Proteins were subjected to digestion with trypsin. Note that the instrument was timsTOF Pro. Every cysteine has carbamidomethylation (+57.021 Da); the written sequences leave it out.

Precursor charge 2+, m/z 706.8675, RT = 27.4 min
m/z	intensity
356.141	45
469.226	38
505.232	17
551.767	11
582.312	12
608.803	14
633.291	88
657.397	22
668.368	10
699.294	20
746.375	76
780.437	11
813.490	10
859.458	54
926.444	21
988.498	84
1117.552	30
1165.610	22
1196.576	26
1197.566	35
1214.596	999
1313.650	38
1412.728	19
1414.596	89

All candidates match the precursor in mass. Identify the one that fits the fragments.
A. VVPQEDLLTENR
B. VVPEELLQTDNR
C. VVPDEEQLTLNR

B, that is, VVPEELLQTDNR. Matches among the b and y ions: 3 for A, 9 for B and 3 for C.

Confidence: 99%
Labelled peaks: 1214.596 = y10 | 633.291 = y5 | 988.498 = y8 | 746.375 = y6 | 859.458 = y7 | 356.141 = int PEE | 469.226 = int PEEL | 1313.650 = y11 | 1197.566 = y10-NH3 | 1117.552 = y9 | 1196.576 = y10-H2O | 1412.728 = prec | 505.232 = y4 | 582.312 = int PEELL | 780.437 = b7